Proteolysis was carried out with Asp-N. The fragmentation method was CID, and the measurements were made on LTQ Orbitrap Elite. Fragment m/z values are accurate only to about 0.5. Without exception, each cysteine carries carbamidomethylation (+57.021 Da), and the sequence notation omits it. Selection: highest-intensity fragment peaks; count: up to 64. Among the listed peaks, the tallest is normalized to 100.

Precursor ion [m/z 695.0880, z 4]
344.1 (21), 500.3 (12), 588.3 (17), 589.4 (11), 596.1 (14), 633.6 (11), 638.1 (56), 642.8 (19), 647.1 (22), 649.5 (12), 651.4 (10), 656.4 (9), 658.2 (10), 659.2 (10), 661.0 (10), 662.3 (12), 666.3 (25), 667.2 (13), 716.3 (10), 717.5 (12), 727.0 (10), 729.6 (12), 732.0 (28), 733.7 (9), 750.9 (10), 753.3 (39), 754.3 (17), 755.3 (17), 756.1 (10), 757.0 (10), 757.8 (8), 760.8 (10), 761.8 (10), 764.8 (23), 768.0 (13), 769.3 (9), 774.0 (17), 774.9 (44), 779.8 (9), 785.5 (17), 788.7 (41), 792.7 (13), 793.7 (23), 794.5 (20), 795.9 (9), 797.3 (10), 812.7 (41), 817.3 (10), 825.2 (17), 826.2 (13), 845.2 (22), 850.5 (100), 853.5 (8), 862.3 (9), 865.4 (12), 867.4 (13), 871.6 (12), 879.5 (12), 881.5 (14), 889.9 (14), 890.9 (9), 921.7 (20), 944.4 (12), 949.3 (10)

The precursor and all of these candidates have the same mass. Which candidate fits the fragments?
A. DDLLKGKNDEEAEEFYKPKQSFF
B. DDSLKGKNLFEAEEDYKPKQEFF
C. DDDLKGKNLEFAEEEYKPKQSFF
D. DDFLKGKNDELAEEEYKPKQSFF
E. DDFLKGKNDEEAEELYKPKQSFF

DDLLKGKNDEEAEEFYKPKQSFF (A).

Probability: 0.99
Peaks accounted for:
y(5) 656.4
y(6) 753.3
y(7) 881.5
y(12)++ 760.8
y(14)++ 889.9
b(3) 344.1
b(13)++ 729.6
b(15)++ or b(8)-NH3 867.4
y(6) isotope 754.3